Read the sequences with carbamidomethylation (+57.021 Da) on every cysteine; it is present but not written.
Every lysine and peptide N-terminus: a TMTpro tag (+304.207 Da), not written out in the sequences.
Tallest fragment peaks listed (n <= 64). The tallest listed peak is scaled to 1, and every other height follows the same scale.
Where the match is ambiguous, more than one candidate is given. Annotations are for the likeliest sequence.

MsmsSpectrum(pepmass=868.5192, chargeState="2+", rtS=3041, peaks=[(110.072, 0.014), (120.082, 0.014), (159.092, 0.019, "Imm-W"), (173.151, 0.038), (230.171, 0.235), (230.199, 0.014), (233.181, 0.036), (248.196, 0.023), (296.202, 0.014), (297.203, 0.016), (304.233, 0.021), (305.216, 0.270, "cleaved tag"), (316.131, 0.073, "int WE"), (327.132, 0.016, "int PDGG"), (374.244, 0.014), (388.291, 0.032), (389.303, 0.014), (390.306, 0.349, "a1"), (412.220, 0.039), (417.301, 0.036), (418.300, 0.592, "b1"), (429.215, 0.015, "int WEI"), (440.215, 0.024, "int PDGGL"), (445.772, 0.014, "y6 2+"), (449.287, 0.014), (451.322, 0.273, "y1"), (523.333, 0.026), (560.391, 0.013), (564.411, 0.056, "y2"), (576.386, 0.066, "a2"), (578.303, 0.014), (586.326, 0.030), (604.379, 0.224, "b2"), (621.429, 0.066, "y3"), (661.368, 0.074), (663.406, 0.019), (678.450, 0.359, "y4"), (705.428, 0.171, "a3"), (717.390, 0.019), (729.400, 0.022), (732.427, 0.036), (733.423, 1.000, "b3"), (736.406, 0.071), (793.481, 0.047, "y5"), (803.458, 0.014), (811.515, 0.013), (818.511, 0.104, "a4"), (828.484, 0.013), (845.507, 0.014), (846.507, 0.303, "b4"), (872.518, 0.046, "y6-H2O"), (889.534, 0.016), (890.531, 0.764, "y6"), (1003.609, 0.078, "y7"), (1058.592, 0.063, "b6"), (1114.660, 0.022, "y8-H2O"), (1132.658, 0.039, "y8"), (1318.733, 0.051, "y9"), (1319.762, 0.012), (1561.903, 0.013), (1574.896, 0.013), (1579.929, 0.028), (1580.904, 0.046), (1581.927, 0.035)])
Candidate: IWEIPDGGLK (prob. 99%)
Elemental formula: C69[13C]14H132N14[15N]4O21
Share of listed intensity explained: 82%
Backbone bonds with an ion: 9 of 9
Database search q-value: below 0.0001
From protein: Coronin-2B (Coro2b, Q8BH44)
Precursor neutral mass: 1735.024 Da
Stretches of unproven order: none

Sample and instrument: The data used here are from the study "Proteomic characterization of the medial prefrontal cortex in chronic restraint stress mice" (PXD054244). Species: Mus musculus. Experimental condition: material: medial prefrontal cortex. The protein sample was treated with trypsin for digestion. Recorded on Orbitrap Fusion Lumos.